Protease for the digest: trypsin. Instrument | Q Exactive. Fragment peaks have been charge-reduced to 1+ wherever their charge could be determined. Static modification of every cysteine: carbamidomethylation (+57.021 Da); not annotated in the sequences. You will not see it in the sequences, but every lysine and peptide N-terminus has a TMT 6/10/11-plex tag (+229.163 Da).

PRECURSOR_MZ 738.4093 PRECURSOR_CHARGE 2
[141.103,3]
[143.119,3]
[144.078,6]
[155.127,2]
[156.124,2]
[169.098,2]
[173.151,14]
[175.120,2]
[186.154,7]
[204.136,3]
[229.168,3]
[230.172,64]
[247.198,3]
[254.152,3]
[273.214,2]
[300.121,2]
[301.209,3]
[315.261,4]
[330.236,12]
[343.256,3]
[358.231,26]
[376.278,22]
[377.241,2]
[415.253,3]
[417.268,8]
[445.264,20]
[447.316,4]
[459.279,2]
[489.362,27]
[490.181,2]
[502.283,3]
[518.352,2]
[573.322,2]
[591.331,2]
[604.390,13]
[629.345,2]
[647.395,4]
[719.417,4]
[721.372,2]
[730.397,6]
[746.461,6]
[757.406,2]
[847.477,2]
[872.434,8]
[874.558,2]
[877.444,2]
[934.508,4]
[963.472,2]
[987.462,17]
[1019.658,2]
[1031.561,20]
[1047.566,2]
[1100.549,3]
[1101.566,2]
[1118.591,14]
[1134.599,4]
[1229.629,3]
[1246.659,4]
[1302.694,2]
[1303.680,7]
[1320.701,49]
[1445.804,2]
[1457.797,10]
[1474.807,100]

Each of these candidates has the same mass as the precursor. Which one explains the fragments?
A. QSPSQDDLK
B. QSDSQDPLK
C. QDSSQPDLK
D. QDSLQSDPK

Final answer: A, QSPSQDDLK. The matched b and y ions number 15 for A, 9 for B, 10 for C and 5 for D.

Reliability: firm, 99%
Fragment ions: 230.172 intact tag; 489.362 y2; 358.231 b1; 376.278 y1; 1031.561 y7; 445.264 b2; 987.462 b7; 1118.591 y8; 604.390 y3; 330.236 a1; 872.434 b6; 417.268 a2; 719.417 y4; 934.508 y6; 1100.549 b8; 1101.566 y8-NH3; 847.477 y5; 629.345 b4; 757.406 b5